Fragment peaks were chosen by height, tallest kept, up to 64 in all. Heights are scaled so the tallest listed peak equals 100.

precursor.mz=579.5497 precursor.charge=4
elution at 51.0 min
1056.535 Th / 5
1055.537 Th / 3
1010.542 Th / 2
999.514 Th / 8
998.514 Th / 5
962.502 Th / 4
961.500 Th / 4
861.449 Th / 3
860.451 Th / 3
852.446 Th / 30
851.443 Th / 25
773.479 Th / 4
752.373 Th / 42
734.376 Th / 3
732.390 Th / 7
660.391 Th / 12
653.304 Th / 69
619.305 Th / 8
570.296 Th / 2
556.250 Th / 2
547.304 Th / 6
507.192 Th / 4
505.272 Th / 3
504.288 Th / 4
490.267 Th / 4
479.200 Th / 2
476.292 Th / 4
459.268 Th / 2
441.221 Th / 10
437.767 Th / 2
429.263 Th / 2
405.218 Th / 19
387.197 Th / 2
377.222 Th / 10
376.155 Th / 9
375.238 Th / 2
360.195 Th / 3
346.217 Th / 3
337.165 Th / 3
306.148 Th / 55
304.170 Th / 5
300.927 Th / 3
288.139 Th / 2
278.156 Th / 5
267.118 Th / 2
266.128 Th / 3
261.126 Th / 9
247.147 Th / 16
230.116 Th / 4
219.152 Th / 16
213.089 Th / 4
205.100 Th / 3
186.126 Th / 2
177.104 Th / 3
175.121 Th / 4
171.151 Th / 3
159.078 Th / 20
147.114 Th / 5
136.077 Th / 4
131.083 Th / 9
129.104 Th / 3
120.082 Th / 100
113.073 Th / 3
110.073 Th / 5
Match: GTLAHYGIEEPHYMLLDTVR
Estimated confidence: strong, 90%
Close rivals: none found
Modifications: none; Molecular formula: C104H159N27O31S; Theoretical neutral mass: 2314.1416 Da; Precursor error: +12.1 ppm; Cleavages seen: 5 of 19; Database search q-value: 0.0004; Order not shown by the fragments: G1-T2, L3-H12, Y13-L16, T18-V19
Fragment annotation:
- immonium H, 110.073
- a2, 131.083
- immonium Y, 136.077
- b2, 159.078
- y1, 175.121
- y3, 375.238
- y4, 490.267
- y8, 1010.542
Another precursor seems to contribute: TGFVVPDYMK, 2+, precursor 578.80. Ions: y1 147.114, y2 278.156, b3 306.148, b4 405.218, y3 441.221, b5 504.288, y4 556.250, y5 653.304, y6 752.373, y7 851.443, y8 998.514, y9 1055.537

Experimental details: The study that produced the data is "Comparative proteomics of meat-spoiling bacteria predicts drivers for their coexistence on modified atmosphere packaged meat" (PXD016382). Sample details: material: bacterial cells; medium: meat simulation medium; time: exponential growth phase. Proteins were subjected to digestion with trypsin. The instrument was Q Exactive HF-X, and the fragmentation method was HCD.